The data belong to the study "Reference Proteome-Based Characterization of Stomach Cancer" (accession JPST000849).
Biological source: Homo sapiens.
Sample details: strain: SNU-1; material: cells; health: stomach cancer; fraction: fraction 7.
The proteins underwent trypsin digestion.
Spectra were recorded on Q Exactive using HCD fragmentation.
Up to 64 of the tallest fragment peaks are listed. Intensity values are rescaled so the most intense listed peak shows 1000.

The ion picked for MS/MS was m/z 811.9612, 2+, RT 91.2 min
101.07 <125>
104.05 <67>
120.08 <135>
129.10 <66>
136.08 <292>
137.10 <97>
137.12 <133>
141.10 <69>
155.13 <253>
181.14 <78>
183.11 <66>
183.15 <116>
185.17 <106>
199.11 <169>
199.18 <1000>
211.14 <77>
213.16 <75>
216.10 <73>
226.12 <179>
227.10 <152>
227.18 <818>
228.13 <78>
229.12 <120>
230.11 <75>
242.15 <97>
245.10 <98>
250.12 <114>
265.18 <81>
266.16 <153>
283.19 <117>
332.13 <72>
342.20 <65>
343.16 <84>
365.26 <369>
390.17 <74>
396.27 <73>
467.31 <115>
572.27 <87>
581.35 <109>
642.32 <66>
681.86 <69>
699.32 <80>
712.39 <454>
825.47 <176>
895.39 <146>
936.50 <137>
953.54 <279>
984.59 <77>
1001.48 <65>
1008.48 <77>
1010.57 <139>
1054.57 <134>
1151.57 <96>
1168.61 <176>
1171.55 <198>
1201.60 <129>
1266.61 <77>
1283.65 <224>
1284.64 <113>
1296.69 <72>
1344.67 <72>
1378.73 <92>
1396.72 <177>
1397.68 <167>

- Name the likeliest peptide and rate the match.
  LLLDNTQIMNALQK(+8) (fairly high, 90%)

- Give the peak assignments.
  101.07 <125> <immonium Q>
104.05 <67> <immonium M>
120.08 <135> <?>
129.10 <66> <?>
136.08 <292> <?>
137.10 <97> <?>
137.12 <133> <y1-H2O>
141.10 <69> <?>
155.13 <253> <y1>
181.14 <78> <?>
183.11 <66> <?>
183.15 <116> <?>
185.17 <106> <?>
199.11 <169> <?>
199.18 <1000> <a2>
211.14 <77> <?>
213.16 <75> <?>
216.10 <73> <NT internal>
226.12 <179> <?>
227.10 <152> <?>
227.18 <818> <b2>
228.13 <78> <?>
229.12 <120> <LD internal>
230.11 <75> <TQ internal>
242.15 <97> <QI internal>
245.10 <98> <?>
250.12 <114> <?>
265.18 <81> <y2-H2O>
266.16 <153> <y2-NH3>
283.19 <117> <y2>
332.13 <72> <?>
342.20 <65> <LLD internal>
343.16 <84> <LDN internal>
365.26 <369> <?>
390.17 <74> <?>
396.27 <73> <y3>
467.31 <115> <y4>
572.27 <87> <?>
581.35 <109> <y5>
642.32 <66> <y11 2+>
681.86 <69> <?>
699.32 <80> <?>
712.39 <454> <y6>
825.47 <176> <y7>
895.39 <146> <?>
936.50 <137> <y8-NH3>
953.54 <279> <y8>
984.59 <77> <?>
1001.48 <65> <?>
1008.48 <77> <?>
1010.57 <139> <?>
1054.57 <134> <y9>
1151.57 <96> <y10-NH3>
1168.61 <176> <y10>
1171.55 <198> <?>
1201.60 <129> <?>
1266.61 <77> <y11-NH3>
1283.65 <224> <y11>
1284.64 <113> <?>
1296.69 <72> <?>
1344.67 <72> <?>
1378.73 <92> <y12-H2O>
1396.72 <177> <y12>
1397.68 <167> <?>

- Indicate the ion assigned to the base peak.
  Assignment for m/z 199.18: a2, i.e. the first 2 residues (LL), charge 1+, minus CO.